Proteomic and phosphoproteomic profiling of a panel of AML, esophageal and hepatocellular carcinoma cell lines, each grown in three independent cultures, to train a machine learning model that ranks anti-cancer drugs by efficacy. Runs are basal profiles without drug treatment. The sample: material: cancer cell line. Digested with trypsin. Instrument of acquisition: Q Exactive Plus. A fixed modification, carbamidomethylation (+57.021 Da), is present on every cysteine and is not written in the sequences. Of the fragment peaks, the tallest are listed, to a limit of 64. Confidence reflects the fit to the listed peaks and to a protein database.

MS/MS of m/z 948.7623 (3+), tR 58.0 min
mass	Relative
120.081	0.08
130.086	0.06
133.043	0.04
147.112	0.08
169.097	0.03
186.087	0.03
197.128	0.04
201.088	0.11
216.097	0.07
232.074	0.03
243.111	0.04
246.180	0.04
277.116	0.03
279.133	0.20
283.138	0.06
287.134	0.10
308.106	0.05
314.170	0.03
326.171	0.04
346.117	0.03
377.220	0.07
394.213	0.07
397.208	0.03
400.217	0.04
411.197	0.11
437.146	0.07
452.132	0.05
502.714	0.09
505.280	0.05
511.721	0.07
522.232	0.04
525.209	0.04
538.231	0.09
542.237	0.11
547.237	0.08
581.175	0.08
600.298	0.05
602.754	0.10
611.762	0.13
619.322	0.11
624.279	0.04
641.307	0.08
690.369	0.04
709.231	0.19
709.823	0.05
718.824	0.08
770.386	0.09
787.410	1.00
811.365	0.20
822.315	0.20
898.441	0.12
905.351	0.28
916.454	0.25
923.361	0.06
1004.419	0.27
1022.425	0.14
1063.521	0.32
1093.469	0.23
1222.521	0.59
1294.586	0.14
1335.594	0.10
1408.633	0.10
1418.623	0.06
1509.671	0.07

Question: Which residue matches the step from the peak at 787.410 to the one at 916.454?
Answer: Subtraction gives 129.044, which matches the residue mass of glutamate (E) (129.043).

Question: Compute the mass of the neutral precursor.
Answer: Take the m/z, subtract 1.00728, multiply what remains by 3, and you get 2843.265 Da.

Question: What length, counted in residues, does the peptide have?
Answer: It has 24 residues.

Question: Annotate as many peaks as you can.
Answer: 147.112: y1; 246.180: y2; 377.220: y3; 505.280: y4; 619.322: y5; 787.410: y7; 394.213: y7++; 916.454: y8; 1063.521: y9; 1294.586: y11; 1408.633: y12; 1509.671: y13; 452.132: b3; 581.175: b4; 709.231: b5; 822.315: b6; 923.361: b7; 1022.425: b8; 511.721: b8++; 1093.469: b9; 547.237: b9++; 1222.521: b10; 611.762: b10++; 1335.594: b11; 718.824: b12++; 811.365: b14++; 130.086: y1-NH3; 770.386: y7-NH3; 898.441: y8-H2O; 346.117: b5-H2O++; 905.351: b7-H2O; 1004.419: b8-H2O; 502.714: b8-H2O++; 538.231: b9-H2O++; 602.754: b10-H2O++; 1418.623: b12-H2O; 709.823: b12-H2O++; 169.097: internal PA; 186.087: internal NA; 201.088: internal AE; 216.097: internal TN; 232.074: internal AC; 277.116: internal FE; 283.138: internal PAN; 287.134: internal TNA; 308.106: internal CF; 314.170: internal AEI; 400.217: internal ITNA; 411.197: internal PANQ; 437.146: internal CFE; 542.237: internal PANQM; 641.307: internal PANQMV; 120.081: Imm-F; 133.043: Imm-C(cam)

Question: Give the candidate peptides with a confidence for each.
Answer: {"AY(ph)HEQLTVAEITNACFEPANQMVK": 0.99}

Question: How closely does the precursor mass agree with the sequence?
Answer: The m/z should be 948.7626 in theory, so the error is -0.3 ppm.